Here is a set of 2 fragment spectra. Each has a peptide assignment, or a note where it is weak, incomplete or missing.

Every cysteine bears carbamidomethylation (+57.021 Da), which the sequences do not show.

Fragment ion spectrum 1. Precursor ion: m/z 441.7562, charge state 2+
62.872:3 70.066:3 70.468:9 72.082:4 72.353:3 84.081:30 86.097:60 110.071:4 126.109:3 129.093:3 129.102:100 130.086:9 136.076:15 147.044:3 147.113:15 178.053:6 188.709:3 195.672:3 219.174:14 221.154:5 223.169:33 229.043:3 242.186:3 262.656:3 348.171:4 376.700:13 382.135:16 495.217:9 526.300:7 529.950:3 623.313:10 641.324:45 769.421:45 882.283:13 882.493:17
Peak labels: y1 +K at 147.113, y4 +EHL at 526.300, y5 +D at 641.324, y6 +K at 769.421, b2 +IK at 242.186, b5 +DEH at 623.313, y1-H2O at 129.102, y1-NH3 at 130.086, y6-NH3(2+) at 376.700, DEH internal at 382.135, DEHL internal at 495.217, imm K-NH3 at 84.081, imm L/I at 86.097, imm H at 110.071
Top hit: IKDEHLK, 0.90
Modified residues: none
Protein: beta-N-acetylhexosaminidase (Fjoh_2039, A5FIA4)
Protein positions: 359-365

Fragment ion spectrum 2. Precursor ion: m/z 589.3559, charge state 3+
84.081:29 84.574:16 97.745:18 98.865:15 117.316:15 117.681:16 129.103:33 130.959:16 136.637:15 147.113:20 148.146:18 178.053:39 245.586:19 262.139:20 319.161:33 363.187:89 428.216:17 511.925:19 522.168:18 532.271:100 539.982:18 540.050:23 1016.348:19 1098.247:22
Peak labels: y1 +K at 147.113, y2 +D at 262.139, y3 +G at 319.161, y1-H2O at 129.103, imm K-NH3 at 84.081
Top hit: IKPQVPSSAVIAKKGDK, 0.45

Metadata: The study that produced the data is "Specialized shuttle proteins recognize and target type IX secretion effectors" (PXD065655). Derived from Flavobacterium johnsoniae. Peptides were produced with trypsin as the protease. Run on Q Exactive Plus. Processing: isotope clusters collapsed and converted to charge 1; other peaks left as measured.